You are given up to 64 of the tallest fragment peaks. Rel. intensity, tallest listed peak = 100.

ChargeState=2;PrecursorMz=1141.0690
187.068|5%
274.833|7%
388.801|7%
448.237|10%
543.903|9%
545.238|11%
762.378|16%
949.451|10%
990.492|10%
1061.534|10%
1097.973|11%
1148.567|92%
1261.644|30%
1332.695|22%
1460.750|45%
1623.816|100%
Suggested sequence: AIEC(cam)AIYQAISAVESQVC(cam)LR (0.99)
Mods: carbamidomethylation on C4 and carbamidomethylation on C18
Monoisotopic mass: 2280.1242 Da
Intensity explained: 90%
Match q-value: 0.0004
Protein's organism: Helicobacter pylori
Precursor neutral mass: 2280.123 Da
Residues whose order the peaks leave open: A1-A5, V13-E14, S15-V17, C18-R20
Peak annotations: 1623.816 y14; 1148.567 y10; 1460.750 y13; 1261.644 y11; 1332.695 y12; 762.378 y6; 545.238 b5; 990.492 y8; 1061.534 y9; 448.237 y3; 949.451 b8

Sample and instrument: Experimental condition: organism: Helicobacter pylori. Proteins were digested with trypsin.